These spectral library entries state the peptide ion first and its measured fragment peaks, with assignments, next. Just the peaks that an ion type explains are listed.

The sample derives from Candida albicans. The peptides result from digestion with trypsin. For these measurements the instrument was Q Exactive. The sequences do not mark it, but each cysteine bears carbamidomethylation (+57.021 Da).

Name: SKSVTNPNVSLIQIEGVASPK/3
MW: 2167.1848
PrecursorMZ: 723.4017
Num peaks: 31
159.112 12 internal SV-28
187.108 19 internal SV
201.123 15 internal VT
212.102 28 internal NP
242.150 12 y(5)-18^2+
243.134 17 internal IE
244.166 58 y(2)
311.173 13 internal PNV
331.198 40 y(3)
384.226 13 b(4)-18
402.233 22 b(4)
498.767 10 b(10)-18^2+
499.260 14 b(10)-17^2+
555.798 12 b(11)-17^2+
558.327 59 y(6)
600.301 16 b(6)-17
617.323 11 b(6)
669.354 16 y(7)-18
687.365 89 y(7)
800.452 100 y(8)
828.420 15 b(8)
910.497 30 y(9)-18
911.484 40 y(9)-17
927.504 15 b(9)
928.511 99 y(9)
996.510 29 b(10)-18
1014.530 23 b(10)
1041.588 68 y(10)
1110.590 17 b(11)-17
1127.609 73 b(11)
1241.711 22 y(12)
Probability correct: 99%

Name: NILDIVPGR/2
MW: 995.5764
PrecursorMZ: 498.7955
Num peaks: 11
175.118 4 y(1)
200.139 47 a(2)
228.134 17 b(2)
312.166 7 y(3)-17
329.193 12 y(3)
341.220 3 b(3)
428.260 12 y(4)
456.248 4 b(4)
541.346 36 y(5)
656.372 45 y(6)
769.456 100 y(7)
Probability correct: 99%